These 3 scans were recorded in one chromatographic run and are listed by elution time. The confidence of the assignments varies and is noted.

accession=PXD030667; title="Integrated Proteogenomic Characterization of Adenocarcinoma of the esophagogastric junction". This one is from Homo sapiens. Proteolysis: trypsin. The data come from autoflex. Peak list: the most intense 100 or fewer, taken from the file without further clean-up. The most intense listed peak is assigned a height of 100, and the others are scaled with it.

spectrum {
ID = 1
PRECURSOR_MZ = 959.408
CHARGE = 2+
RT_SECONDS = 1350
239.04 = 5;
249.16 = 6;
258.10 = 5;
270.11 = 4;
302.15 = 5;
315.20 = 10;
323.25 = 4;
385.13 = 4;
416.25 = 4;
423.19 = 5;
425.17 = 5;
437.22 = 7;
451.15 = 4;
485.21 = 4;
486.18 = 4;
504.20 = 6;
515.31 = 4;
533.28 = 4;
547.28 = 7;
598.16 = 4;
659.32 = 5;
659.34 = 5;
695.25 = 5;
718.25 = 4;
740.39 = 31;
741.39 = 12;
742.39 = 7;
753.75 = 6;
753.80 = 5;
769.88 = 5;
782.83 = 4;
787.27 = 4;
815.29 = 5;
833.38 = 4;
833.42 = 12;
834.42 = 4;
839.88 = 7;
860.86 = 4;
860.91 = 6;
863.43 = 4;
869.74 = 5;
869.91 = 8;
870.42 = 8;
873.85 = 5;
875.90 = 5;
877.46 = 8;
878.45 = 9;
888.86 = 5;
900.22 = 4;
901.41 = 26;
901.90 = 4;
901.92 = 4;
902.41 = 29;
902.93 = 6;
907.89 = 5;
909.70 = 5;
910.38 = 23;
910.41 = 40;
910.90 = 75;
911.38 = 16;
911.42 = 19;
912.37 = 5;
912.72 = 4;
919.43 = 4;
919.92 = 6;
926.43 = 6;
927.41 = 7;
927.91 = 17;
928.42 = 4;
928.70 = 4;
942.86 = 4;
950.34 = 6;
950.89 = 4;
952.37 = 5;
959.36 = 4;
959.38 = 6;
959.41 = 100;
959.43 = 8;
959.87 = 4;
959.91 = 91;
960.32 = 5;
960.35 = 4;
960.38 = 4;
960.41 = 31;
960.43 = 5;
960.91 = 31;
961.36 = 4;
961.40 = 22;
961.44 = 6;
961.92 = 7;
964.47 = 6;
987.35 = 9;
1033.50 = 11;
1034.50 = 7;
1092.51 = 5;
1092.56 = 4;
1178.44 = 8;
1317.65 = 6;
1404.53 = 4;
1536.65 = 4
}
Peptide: AAGM[Oxidation]SS[Phospho]PGAQSHPEELPR
Conf.: 60%
Not ruled out: AAGM[Oxidation]S[Phospho]SPGAQSHPEELPR [30%]
Same sequence; the site is what is uncertain.
Neutral mass: 1916.801 Da
Matched peaks, taking the likeliest candidate: precursor++ = 959.41 | precursor++ 13C = 959.91 | precursor-H3PO4++ = 910.41 | y6 = 740.39 | y6 13C = 741.39 | y7 = 877.46 | b12 = 1178.44 | y6 13C2 = 742.39 | precursor-CH4SO++ = 927.41 | y8 = 964.47 | y12 = 1317.65 | y12++ = 659.34 | y9 = 1092.56 | precursor-NH3++ = 950.89 | b14 = 1404.53

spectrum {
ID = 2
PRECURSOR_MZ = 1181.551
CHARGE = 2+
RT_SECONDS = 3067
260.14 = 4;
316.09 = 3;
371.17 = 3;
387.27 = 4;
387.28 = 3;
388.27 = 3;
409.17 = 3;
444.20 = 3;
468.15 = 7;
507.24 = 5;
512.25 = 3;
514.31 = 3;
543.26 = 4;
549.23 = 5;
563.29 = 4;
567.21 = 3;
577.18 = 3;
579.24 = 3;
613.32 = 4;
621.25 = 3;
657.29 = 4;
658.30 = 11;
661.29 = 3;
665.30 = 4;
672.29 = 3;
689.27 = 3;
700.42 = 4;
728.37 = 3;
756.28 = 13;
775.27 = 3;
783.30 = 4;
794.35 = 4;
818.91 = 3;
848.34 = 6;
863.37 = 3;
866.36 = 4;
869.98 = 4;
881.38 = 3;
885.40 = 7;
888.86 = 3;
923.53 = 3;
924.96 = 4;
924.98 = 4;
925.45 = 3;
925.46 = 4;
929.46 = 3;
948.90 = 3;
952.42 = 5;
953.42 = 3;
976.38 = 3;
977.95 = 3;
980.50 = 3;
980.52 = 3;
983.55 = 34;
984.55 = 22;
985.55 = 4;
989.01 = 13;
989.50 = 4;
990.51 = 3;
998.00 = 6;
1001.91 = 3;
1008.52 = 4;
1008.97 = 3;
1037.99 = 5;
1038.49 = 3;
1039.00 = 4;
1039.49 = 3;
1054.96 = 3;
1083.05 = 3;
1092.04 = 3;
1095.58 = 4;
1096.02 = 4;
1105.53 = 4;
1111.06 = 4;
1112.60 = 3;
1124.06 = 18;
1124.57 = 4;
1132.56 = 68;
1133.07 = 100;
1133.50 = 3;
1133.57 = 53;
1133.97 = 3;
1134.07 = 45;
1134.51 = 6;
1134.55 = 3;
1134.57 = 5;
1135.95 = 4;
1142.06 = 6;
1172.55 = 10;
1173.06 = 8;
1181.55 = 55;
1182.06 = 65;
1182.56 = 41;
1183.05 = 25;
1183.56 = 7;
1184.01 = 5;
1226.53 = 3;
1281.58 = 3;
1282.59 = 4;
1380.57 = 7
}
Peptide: TWKGSDHS[Phospho]ASLEPGELAELVR
Conf.: 65%
Not ruled out: TWKGS[Phospho]DHSASLEPGELAELVR [20%]
Same sequence; the site is what is uncertain.
Neutral mass: 2361.087 Da
Matched peaks, taking the likeliest candidate: precursor-H3PO4++ 13C = 1133.07 | precursor-H3PO4++ = 1132.56 | precursor++ 13C = 1182.06 | precursor++ = 1181.55 | precursor-H3PO4++ 13C2 = 1133.57 | precursor-H3PO4++ 13C3 = 1134.07 | precursor++ 13C2 = 1182.56 | y9 = 983.55 | precursor++ 13C3 = 1183.05 | y9 13C = 984.55 | y19-H3PO4++ = 989.01 | precursor-H2O++ = 1172.55 | precursor-H2O++ 13C = 1173.06 | y19++ = 1037.99 | b9-H3PO4 = 952.42 | y3 = 387.27 | y9 13C2 = 985.55 | b12-H3PO4 13C = 1282.59 | b5-NH3 = 543.26 | y10-NH3 = 1095.58 | y18-H3PO4++ 13C = 925.46 | b6-H2O = 657.29 | a2 = 260.14 | b7-H2O = 794.35 | y18-H3PO4++ = 924.96 | y6 = 700.42 | y19++ 13C2 = 1039.00 | b12-H3PO4 = 1281.58 | b9-H3PO4 13C = 953.42 | b8-H3PO4 = 881.38 | y19++ 13C = 1038.49 | y10 = 1112.60

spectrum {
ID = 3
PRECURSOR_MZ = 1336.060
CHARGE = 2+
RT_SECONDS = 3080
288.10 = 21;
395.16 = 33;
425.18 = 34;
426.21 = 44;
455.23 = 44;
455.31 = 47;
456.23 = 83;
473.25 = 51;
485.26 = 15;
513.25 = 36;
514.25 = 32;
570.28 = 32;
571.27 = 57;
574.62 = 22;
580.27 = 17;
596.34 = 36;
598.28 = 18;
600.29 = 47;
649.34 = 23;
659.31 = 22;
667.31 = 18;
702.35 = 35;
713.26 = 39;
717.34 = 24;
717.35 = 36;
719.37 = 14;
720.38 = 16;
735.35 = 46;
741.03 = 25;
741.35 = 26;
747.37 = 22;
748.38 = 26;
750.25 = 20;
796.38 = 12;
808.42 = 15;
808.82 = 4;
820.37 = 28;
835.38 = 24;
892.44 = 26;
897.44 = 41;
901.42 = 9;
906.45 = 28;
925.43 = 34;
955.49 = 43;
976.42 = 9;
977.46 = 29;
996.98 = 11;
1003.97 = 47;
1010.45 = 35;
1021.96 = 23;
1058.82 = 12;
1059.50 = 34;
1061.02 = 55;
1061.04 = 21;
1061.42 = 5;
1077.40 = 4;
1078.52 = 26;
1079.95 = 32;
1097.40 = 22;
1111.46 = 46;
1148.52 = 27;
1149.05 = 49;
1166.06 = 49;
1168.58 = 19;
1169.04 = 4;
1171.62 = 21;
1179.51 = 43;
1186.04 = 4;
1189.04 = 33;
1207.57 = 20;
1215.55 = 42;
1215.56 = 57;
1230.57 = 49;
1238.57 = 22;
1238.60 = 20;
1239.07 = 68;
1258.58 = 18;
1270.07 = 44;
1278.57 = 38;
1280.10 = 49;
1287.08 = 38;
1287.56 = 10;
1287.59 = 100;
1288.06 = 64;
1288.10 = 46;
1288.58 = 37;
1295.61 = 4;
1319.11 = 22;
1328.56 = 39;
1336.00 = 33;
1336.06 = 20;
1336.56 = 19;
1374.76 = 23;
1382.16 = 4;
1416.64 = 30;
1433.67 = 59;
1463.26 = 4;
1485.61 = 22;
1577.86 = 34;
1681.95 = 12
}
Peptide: DHFLGPQES[Phospho]FPEENASSPFTQAR
Conf.: 90%
Chemical formula: C114H164N31O42P
Explained intensity: 18%
Cleavages seen: 8 of 22
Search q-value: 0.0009
Neutral mass: 2670.105 Da
Order not shown by the fragments: H2-L4, Q7-F10, P11-E12, N14-S17, P18-R23
Matched peaks: precursor-H3PO4++ 13C = 1287.59 | y13 = 1433.67 | y22-NH3++ = 1270.07 | y22++ = 1278.57 | precursor-H3PO4++ = 1287.08 | b4 = 513.25 | y6-NH3 = 702.35 | y19++ = 1079.95 | b5 = 570.28 | y13-NH3 = 1416.64 | y10 = 1078.52 | y13++ = 717.34 | y11 = 1207.57 | b6 = 667.31 | y6 = 719.37 | b18-H3PO4++ = 976.42